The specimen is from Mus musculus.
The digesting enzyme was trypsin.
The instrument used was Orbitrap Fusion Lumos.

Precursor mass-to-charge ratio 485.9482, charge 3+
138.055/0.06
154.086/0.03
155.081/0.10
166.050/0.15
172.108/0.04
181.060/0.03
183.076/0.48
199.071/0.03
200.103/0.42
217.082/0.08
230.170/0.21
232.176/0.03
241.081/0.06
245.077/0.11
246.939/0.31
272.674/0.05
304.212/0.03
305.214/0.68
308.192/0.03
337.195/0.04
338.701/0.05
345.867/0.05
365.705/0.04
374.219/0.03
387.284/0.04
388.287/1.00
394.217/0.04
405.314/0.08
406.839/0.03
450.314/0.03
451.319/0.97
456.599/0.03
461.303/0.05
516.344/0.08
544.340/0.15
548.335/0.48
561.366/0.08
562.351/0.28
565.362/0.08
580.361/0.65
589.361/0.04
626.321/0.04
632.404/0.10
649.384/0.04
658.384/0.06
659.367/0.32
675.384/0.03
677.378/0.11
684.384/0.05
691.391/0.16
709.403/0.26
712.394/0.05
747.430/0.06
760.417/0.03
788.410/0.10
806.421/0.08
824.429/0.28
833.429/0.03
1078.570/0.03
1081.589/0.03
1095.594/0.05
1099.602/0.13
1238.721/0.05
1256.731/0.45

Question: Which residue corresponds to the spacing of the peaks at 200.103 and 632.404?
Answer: The difference is 432.301, which corresponds to lysine (K) with a TMTpro tag, residue mass 432.302.

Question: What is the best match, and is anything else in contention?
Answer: AQK[+304.2071]DEEK[+304.2071]
Chance of being right: 99%
Could also be: nothing close

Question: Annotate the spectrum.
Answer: 172.108 a2, 183.076 b2-NH3, 200.103 b2, 217.082 internal DE-CO, 245.077 internal DE, 305.214 intact tag, 308.192 b3-NH3^2, 365.705 b4-NH3^2, 374.219 b4^2, 451.319 y1, 548.335 internal K[+304.2071]D, 561.366 internal QK[+304.2071], 562.351 y2-H2O, 580.361 y2, 632.404 b3, 659.367 internal K[+304.2071]DE-H2O, 677.378 internal K[+304.2071]DE, 684.384 y6-NH3^2, 691.391 y3-H2O, 709.403 y3, 747.430 b4, 806.421 y4-H2O, 824.429 y4, 1238.721 y5-H2O, 1256.731 y5

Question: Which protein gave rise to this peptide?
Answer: Tropomyosin alpha-1 chain (Tpm1, P58771), residues 134 to 140.